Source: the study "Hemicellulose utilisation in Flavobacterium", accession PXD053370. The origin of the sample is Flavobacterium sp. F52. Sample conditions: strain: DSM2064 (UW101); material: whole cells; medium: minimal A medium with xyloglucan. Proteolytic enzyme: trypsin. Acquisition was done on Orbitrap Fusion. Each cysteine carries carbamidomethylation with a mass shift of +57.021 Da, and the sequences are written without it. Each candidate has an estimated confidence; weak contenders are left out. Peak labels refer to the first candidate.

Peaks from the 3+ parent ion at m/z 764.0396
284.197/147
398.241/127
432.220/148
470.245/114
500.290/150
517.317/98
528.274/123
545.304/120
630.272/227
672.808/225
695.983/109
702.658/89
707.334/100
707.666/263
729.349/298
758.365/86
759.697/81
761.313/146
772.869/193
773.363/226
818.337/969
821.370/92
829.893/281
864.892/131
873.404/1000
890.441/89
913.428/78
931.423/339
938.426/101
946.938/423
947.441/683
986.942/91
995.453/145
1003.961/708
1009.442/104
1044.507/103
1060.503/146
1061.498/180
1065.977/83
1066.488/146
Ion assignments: 470.25 -> y4; 630.27 -> y5 +C; 761.31 -> y6 +M; 818.34 -> y7 +G; 931.42 -> y8 +I; 1044.51 -> y9 +I; 672.81 -> y12++ +NAD; 729.35 -> y13++ +I; 772.87 -> y14++ +S; 829.89 -> y15++ +N; 873.40 -> y16++ +S; 946.94 -> y17++ +F; 1003.96 -> y18++ +N; 1060.50 -> y19++ +I; 707.33 -> y19+++; 284.20 -> b3 +GII; 398.24 -> b4 +N; 545.30 -> b5 +F; 821.37 -> y15-NH3++; 864.89 -> y16-NH3++; 938.43 -> y17-NH3++; 995.45 -> y18-NH3++; 528.27 -> b5-NH3; 758.37 -> precursor-NH3+++; 947.44 -> y17++ isotope
Rank 1: GIINFSNSINADIIGMCTHGR (99%)
PTMs: only the fixed ones
Calculated mass: 2289.0994 Da
Intensity explained: 78%
Precursor neutral mass: 2289.097 Da
Stretches of unproven order: G1-I2, N10-D12, T18-R21